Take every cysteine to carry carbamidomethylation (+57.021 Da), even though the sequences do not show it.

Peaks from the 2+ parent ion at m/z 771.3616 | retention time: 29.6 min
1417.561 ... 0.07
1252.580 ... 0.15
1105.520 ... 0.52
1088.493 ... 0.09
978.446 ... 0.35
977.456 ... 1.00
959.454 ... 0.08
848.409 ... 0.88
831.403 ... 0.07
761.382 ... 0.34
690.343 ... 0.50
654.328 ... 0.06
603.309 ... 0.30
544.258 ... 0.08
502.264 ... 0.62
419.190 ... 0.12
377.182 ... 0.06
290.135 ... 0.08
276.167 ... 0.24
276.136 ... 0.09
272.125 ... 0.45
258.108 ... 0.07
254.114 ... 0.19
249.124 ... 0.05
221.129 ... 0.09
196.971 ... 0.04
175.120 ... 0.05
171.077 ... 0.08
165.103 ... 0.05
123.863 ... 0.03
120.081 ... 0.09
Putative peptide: STTFQESASTPETR [very high, 99%]
Chemical formula: C63H100N18O27; Calculated monoisotopic mass: 1540.7005 Da; Precursor mass error: +5.3 ppm; Explained intensity: 88%; Backbone bonds with an ion: 10 of 13; Observed mass: 1540.709 Da; Stretches of unproven order: S1-T3, P11-E12
Ions assigned:
120.081 immonium F
171.077 b2-H2O
175.120 y1
221.129 int TF-CO
249.124 int TF
258.108 int QE
272.125 b3-H2O
276.136 int FQ
276.167 y2
290.135 b3
377.182 int TFQ
419.190 b4-H2O
502.264 y4
544.258 y10-H2O²⁺
603.309 y5
690.343 y6
761.382 y7
848.409 y8
959.454 y9-H2O
977.456 y9
1088.493 y10-NH3
1105.520 y10
1252.580 y11

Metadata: Sample origin: Homo sapiens. Fragment ions were generated by HCD.